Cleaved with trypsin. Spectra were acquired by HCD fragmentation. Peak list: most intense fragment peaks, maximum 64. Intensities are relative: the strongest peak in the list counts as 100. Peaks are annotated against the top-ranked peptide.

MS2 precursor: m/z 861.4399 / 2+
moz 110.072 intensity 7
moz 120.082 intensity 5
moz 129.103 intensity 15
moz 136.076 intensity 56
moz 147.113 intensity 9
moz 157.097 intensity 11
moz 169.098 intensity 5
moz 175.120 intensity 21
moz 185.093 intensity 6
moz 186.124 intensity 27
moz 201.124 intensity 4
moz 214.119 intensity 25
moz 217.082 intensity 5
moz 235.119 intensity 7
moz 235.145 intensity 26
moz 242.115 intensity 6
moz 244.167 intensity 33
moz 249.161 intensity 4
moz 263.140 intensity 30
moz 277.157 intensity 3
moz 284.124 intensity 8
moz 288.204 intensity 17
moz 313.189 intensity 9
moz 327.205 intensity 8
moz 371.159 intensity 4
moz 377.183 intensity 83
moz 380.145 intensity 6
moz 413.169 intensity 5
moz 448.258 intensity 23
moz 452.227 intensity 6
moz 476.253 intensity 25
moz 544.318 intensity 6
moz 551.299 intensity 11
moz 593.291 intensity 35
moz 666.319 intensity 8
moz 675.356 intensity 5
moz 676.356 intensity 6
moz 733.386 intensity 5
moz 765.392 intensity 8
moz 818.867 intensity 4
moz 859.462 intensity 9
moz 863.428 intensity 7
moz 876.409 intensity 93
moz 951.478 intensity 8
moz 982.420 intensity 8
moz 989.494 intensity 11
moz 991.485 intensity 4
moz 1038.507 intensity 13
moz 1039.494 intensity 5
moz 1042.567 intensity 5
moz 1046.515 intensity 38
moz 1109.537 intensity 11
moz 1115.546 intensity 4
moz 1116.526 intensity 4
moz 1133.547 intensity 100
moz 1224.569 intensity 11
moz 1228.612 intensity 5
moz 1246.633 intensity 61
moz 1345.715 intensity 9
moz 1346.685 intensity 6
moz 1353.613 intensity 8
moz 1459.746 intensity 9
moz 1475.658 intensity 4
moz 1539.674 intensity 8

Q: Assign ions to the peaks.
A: 175.12 -> y1, 593.29 -> y5, 876.41 -> y8, 989.49 -> y9, 1046.52 -> y10, 1133.55 -> y11, 1246.63 -> y12, 1459.75 -> y14, 263.14 -> b2, 377.18 -> b3, 476.25 -> b4, 733.39 -> b7, 1115.55 -> y11-H2O, 1116.53 -> y11-NH3, 1228.61 -> y12-H2O, 235.15 -> a2, 448.26 -> a4, 169.10 -> int PA, 186.12 -> int VN-CO, 201.12 -> int IS, 214.12 -> int VN, 217.08 -> int DT, 284.12 -> int PAD, 313.19 -> int VNV, 327.21 -> int NVI, 136.08 -> imm Y

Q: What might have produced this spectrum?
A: YVNVISGLPADTSTER
Certainty: 0.99

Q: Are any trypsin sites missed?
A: None present.

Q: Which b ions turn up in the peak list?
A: b2, b3, b4 and b7.

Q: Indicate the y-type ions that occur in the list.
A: y1, y5, y8, y9, y10, y11, y12 and y14.